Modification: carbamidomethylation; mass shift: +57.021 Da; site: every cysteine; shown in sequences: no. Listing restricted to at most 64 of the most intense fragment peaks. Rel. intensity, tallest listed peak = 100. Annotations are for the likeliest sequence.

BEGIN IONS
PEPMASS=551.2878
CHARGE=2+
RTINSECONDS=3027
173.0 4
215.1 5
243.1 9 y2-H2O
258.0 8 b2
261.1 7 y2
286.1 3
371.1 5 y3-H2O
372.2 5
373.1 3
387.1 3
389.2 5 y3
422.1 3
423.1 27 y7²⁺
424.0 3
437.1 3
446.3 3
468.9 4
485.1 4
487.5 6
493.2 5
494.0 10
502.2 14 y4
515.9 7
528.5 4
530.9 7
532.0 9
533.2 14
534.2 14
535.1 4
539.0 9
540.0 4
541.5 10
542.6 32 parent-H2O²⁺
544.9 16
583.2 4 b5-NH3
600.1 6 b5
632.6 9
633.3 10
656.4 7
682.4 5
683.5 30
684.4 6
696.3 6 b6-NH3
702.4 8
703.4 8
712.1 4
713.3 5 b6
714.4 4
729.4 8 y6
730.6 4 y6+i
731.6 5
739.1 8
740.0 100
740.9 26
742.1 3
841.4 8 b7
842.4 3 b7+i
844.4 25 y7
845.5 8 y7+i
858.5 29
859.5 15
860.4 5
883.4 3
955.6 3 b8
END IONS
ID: AWDNLLQNK
Match probability: 99%
Lower-ranked matches: none found
Modified residues: none | Chemical formula: C49H76N14O15 | Calculated monoisotopic mass: 1100.5615 Da | Error: -0.4 ppm | Explained intensity: 29% | Bonds covered: 6 of 8 | Neutral mass: 1100.561 Da

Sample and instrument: The peptides come from proteins digested with trypsin. Fragmentation: CID. Expect fragment mass errors of up to 0.5 m/z.